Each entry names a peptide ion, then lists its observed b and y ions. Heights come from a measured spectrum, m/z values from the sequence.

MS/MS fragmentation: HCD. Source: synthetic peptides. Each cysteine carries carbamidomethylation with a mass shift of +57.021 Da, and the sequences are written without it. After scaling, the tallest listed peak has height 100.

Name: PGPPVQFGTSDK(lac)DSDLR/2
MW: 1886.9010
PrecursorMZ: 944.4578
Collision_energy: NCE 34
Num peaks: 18
155.081 53 b2
175.119 40 y1
252.134 28 b3
288.203 100 y2
349.187 21 b4
448.255 19 b5
490.262 34 y4
576.314 8 b6
583.270 8 y10(2+)
605.289 8 y5
723.382 6 b7
805.405 23 y6
867.421 99 y15(2+)
1007.464 12 y8
1165.533 48 y10
1312.602 58 y11
1440.660 25 y12
1636.781 32 y14

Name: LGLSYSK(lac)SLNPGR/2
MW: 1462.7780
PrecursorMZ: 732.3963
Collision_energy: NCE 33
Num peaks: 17
171.113 16 b2
175.119 36 y1
232.140 4 y2
284.197 9 b3
329.193 65 y3
371.229 8 b4
422.238 4 y7(2+)
443.236 30 y4
465.754 4 y8(2+)
556.320 16 y5
643.352 60 y6
843.468 40 y7
930.500 100 y8
1093.564 68 y9
1180.596 77 y10
1293.680 4 y11
1350.701 12 y12

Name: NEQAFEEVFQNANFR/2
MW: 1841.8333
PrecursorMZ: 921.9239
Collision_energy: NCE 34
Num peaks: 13
175.119 100 y1
244.093 27 b2
322.187 8 y2
372.151 28 b3
436.230 7 y3
443.188 13 b4
621.310 11 y5
749.369 22 y6
896.437 24 y7
995.506 12 y8
1124.548 12 y9
1253.591 14 y10
1400.659 10 y11

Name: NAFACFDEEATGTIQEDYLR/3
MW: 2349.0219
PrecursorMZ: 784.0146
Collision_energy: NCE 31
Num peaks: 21
175.119 47 y1
186.087 76 b2
288.203 29 y2
333.156 57 b3
404.193 9 b4
451.266 54 y3
468.743 10 y7(2+)
564.224 14 b5
566.293 23 y4
598.301 3 y10(2+)
695.336 51 y5
762.862 2 y13(2+)
823.394 100 y6
936.479 43 y7
955.361 4 b8
1037.526 14 y8
1082.978 2 y18(2+)
1084.404 2 b9
1094.548 17 y9
1195.595 19 y10
1266.632 7 y11

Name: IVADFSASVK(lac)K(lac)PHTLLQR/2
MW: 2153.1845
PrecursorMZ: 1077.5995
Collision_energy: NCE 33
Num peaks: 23
175.119 12 y1
213.160 21 b2
284.197 3 b3
303.178 4 y2
399.224 9 b4
416.262 9 y3
529.346 8 y4
546.292 2 b5
630.393 10 y5
632.872 2 y9(2+)
761.441 2 y12(2+)
767.452 5 y6
791.393 2 b8
864.505 100 y7
1064.621 31 y8
1264.737 43 y9
1363.806 13 y10
1450.838 36 y11
1521.875 18 y12
1608.907 17 y13
1755.975 8 y14
1871.002 3 y15
1942.039 4 y16

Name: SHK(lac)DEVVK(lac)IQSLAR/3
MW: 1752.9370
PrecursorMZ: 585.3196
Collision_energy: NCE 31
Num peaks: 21
175.119 28 y1
225.098 9 b2
246.156 2 y2
287.669 1 y5(2+)
344.211 17 y6(2+)
359.240 13 y3
384.680 5 b6(2+)
425.214 1 b3
446.272 50 y4
534.272 2 b8(2+)
540.241 1 b4
574.331 100 y5
590.814 4 b9(2+)
669.284 37 b5
687.415 89 y6
698.359 2 b11(2+)
768.352 77 b6
867.421 68 b7
887.531 52 y7
986.599 15 y8
1067.537 21 b8

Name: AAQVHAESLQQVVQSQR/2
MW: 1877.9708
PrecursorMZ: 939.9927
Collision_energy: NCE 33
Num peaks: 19
175.119 74 y1
271.140 38 b3
370.208 16 b4
507.267 35 b5
518.265 12 b10(2+)
518.268 12 y4
578.305 21 b6
617.337 22 y5
707.347 20 b7
755.392 38 y13(2+)
844.464 17 y7
904.474 12 y16(2+)
907.463 13 b9
972.522 20 y8
1085.606 11 y9
1172.638 39 y10
1301.681 64 y11
1372.718 100 y12
1509.777 50 y13

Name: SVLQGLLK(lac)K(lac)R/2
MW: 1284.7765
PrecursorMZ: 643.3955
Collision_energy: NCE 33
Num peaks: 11
175.119 19 y1
187.108 33 b2
300.192 8 b3
375.235 16 y2
493.803 3 y7(2+)
575.351 29 y3
688.435 33 y4
801.519 16 y5
858.541 100 y6
986.599 43 y7
1099.683 26 y8

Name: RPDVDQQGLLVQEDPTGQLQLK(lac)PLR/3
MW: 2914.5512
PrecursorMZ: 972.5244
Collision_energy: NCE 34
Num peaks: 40
175.119 22 y1
254.161 8 b2
288.203 3 y2
369.188 7 b3
385.256 97 y3
420.204 4 b7(2+)
448.715 24 b8(2+)
468.257 5 b4
470.303 1 y7(2+)
505.257 19 b9(2+)
561.799 13 b10(2+)
583.283 25 b5
585.372 38 y4
611.333 3 b11(2+)
661.893 12 y11(2+)
675.362 1 b12(2+)
698.456 25 y5
711.342 8 b6
719.407 1 y12(2+)
739.884 2 b13(2+)
797.397 1 b14(2+)
826.515 35 y6
839.401 10 b7
896.422 39 b8
939.599 32 y7
1009.506 63 b9
1045.529 2 b19(2+)
1067.657 11 y8
1122.590 63 b10
1124.679 28 y9
1221.659 43 b11
1225.726 14 y10
1322.779 100 y11
1349.717 10 b12
1437.806 23 y12
1478.760 10 b13
1566.849 18 y13
1593.787 31 b14
1694.907 14 y14
1793.976 4 y15